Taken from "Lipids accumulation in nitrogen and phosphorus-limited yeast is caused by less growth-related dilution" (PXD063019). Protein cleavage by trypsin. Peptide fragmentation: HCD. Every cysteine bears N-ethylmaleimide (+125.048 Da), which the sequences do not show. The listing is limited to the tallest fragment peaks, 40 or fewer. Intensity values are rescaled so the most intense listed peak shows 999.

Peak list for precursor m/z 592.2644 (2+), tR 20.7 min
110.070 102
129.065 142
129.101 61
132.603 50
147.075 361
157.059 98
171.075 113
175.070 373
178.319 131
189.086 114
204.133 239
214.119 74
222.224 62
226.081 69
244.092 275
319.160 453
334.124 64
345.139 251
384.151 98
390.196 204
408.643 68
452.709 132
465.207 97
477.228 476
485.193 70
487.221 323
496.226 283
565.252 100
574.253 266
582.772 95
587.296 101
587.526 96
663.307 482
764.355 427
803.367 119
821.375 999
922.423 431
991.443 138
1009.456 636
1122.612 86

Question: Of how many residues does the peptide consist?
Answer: Residue count: 12.

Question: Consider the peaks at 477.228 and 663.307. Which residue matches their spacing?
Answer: Gap: 186.079 | Match: tryptophan (W) | Residue mass: 186.079

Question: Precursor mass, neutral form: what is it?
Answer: The neutral mass is 1182.514 Da, from (m/z − 1.00728) × 2.

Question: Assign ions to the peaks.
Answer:
821.375  y8
1009.456  y10
663.307  y6
477.228  y5
319.160  y3
922.423  y9
764.355  y7
175.070  b2
147.075  a2
496.226  y10-H2O++
244.092  b3-H2O
345.139  b4-H2O
204.133  y2
390.196  y4
991.443  y10-H2O
452.709  y9-H2O++
803.367  y8-H2O
189.086  int. ST
171.075  int. ST-H2O
157.059  b2-H2O
129.101  y1-H2O

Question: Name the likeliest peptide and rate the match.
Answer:
#1 SSSTGTWSAN[Deamidated]GK	very high